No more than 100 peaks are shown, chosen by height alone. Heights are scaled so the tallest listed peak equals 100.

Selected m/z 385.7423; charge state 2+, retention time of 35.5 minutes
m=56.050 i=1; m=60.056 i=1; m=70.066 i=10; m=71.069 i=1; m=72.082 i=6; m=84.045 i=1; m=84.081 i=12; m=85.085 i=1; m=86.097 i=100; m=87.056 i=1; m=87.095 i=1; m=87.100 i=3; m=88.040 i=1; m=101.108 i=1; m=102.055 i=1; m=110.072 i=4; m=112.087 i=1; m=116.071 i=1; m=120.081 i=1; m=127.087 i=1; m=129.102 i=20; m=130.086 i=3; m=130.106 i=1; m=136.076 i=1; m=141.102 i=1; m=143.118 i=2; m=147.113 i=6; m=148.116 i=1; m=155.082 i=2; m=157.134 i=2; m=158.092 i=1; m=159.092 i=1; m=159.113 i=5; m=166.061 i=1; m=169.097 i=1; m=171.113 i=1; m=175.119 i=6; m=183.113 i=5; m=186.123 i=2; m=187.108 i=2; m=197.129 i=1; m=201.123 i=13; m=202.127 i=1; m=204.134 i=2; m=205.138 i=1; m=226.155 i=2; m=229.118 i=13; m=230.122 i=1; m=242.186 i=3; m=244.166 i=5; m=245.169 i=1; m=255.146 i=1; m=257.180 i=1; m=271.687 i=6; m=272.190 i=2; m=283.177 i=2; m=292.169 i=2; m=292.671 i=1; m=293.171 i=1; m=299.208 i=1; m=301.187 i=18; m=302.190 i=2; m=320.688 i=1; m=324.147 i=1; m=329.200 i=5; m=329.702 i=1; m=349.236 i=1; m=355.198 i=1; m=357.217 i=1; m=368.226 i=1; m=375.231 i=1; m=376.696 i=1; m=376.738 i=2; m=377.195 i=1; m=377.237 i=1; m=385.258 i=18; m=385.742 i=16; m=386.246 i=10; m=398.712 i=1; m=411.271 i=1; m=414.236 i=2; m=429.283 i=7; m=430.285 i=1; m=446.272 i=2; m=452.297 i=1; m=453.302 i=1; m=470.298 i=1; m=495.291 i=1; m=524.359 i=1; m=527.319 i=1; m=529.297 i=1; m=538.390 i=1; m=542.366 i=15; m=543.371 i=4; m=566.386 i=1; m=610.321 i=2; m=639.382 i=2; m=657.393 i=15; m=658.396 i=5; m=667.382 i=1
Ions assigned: 70.066 (imm(P)); 71.069 (imm(P) isotope); 84.081 (imm(K-NH3)); 85.085 (imm(K-NH3) isotope); 86.097 (imm(L/I)); 87.100 (imm(L/I) isotope); 88.040 (imm(D)); 101.108 (imm(K)); 127.087 (GP-CO internal); 129.102 (y1-H2O); 130.086 (y1-NH3); 130.106 (y1-H2O isotope); 147.113 (y1); 148.116 (y1 isotope); 155.082 (GP internal); 186.123 (KG internal); 201.123 (a2); 202.127 (a2 isotope); 226.155 (y2-H2O); 229.118 (b2); 230.122 (b2 isotope); 242.186 (LK internal); 244.166 (y2); 245.169 (y2 isotope); 271.687 (y5++); 272.190 (y5++ isotope); 283.177 (y3-H2O); 299.208 (LKG internal); 301.187 (y3); 302.190 (y3 isotope); 320.688 (y6-NH3++); 329.200 (y6++); 329.702 (y6++ isotope); 376.738 (p-H2O++); 377.237 (p-H2O++ isotope); 385.742 (p++); 386.246 (p++ isotope); 411.271 (y4-H2O); 414.236 (DLKG internal); 429.283 (y4); 430.285 (y4 isotope); 470.298 (b4); 527.319 (b5); 542.366 (y5); 543.371 (y5 isotope); 639.382 (y6-H2O); 657.393 (y6); 658.396 (y6 isotope)
Suggested sequence: LDLKGPK
Confidence in the match: 35%
Next best: IDIKGPK (30%); LDIKGPK (30%)
The sequence fits with Ile and with Leu.
Measured neutral mass: 769.470 Da

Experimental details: Species in the dataset: Homo sapiens and Mus musculus. Cleavage enzyme: trypsin. The instrument was Q Exactive.